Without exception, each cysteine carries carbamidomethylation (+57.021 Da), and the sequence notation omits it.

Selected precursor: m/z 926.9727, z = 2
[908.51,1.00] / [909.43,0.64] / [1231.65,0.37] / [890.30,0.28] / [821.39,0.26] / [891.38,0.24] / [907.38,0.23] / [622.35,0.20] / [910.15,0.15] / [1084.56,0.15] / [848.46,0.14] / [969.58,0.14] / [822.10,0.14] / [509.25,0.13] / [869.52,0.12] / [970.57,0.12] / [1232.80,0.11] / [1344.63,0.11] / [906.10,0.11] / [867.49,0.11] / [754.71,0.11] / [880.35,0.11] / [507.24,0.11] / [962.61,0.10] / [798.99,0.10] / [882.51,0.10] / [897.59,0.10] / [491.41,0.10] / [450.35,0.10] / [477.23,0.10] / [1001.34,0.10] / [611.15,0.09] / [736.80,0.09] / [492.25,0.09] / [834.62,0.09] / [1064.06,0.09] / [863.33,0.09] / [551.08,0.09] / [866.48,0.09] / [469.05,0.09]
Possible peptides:
#1 DTEYLFDSFFSLIKK (0.99)
Modifications: none
Elemental formula: C89H129N17O26
Theoretical neutral mass: 1851.9295 Da
Explained intensity: 23%
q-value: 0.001
Protein's organism: Equus caballus
Residues the ladder does not order: T2-E3, F9-K15
Interpreted peaks: 509.25 is b4 | 622.35 is b5 | 754.71 is y12++ | 869.52 is y14++ | 882.51 is y7 | 969.58 is y8 | 1084.56 is y9 | 1231.65 is y10 | 1232.80 is y10 isotope | 1344.63 is y11

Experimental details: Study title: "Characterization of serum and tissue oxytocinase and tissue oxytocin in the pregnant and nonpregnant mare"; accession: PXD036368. Sample organism: Equus caballus. The enzyme used for digestion was trypsin. Instrument for these spectra: Orbitrap Fusion. Expect fragment mass errors of up to 0.5 m/z.